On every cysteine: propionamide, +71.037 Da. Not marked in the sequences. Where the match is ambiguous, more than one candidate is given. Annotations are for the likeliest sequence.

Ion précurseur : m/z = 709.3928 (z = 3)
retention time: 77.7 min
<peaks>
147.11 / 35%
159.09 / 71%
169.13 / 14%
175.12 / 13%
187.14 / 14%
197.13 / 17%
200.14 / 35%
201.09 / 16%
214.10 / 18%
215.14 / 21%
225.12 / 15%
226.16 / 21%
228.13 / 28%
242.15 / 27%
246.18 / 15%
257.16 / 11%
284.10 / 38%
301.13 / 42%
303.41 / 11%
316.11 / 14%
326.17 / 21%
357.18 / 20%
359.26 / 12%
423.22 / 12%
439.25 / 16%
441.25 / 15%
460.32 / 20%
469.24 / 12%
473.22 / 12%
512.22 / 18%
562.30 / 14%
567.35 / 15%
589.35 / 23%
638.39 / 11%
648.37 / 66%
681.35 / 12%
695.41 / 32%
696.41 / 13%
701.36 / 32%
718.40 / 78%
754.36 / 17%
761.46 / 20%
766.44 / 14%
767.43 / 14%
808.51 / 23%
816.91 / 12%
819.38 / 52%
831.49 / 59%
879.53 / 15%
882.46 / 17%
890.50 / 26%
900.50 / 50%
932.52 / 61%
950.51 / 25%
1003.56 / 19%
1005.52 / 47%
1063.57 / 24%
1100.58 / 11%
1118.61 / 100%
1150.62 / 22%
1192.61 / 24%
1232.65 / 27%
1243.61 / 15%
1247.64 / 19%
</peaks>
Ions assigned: 147.11 = y1 +K | 246.18 = y2 +V | 359.26 = y3 +L | 460.32 = y4 +T | 589.35 = y5 +E | 718.40 = y6 +E | 831.49 = y7 +L | 932.52 = y8 +T | 1003.56 = y9 +A | 1118.61 = y10 +D | 1247.64 = y11 +E | 242.15 = b2 +LQ | 695.41 = b6 | 808.51 = b7 +I | 879.53 = b8 +A | 562.30 = b10^2+ +ED | 701.36 = y6-NH3 | 1100.58 = y10-H2O | 225.12 = b2-NH3 | 316.11 = int(AED) | 326.17 = int(PVE) | 439.25 = int(PVEI) | 473.22 = int(TLEE)
Peptide: LQKPVEIAEDATLEETLVK [0.99]
Molecular formula: C94H160N22O33
Calculated monoisotopic mass: 2125.1518 Da
Precursor mass error: +2.2 ppm
Backbone bonds with an ion: 14 of 18
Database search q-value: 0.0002
Protein's organism: Homo sapiens
Stretches of unproven order: L1-Q2, K3-E6

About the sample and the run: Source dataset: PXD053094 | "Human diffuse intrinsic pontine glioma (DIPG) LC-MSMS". The sample material stems from Homo sapiens. Experimental condition: material: anti-Flag immunoprecipitate from whole-cell lysate; extract: Flag affinity pull-down, SDS-PAGE gel bands. The sample was digested using trypsin. Measured on Q Exactive HF (HCD).